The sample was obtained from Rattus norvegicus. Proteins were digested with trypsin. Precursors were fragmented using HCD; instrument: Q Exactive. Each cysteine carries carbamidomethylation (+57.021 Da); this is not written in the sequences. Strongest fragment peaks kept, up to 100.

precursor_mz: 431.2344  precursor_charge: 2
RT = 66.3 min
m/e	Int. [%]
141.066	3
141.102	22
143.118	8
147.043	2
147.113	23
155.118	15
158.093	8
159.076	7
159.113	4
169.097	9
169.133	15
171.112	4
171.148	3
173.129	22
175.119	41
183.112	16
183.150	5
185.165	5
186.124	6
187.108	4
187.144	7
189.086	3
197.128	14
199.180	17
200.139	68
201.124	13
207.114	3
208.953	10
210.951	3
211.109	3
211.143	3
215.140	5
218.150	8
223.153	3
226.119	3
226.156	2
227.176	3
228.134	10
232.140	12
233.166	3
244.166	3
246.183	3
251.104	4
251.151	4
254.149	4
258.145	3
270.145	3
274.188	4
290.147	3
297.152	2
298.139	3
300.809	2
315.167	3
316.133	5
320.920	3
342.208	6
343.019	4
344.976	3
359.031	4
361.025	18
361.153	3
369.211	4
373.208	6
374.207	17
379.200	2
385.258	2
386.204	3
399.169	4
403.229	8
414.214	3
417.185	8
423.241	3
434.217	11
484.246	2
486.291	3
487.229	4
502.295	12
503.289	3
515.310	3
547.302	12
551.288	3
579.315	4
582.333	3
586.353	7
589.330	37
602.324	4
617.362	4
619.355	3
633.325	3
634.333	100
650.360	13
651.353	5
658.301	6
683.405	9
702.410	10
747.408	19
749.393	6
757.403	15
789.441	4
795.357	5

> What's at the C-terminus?
R = arginine.

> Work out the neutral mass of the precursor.
860.454 Da. Working: subtract the proton mass 1.00728 from the m/z, then multiply by 2.

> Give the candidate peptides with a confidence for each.
#1 NISLCVR	firm, 99%

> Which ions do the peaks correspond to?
[(175.12, "y1"), (274.19, "y2"), (434.22, "y3"), (547.30, "y4"), (634.33, "y5"), (228.13, "b2"), (315.17, "b3"), (158.09, "y1-NH3"), (417.19, "y3-NH3"), (211.11, "b2-NH3"), (297.15, "b3-H2O"), (298.14, "b3-NH3"), (200.14, "a2"), (361.15, "SLC internal")]

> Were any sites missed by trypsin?
Missed sites: 0.

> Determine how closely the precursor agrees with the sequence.
Calculated m/z 431.2342 implies an error of +0.5 ppm.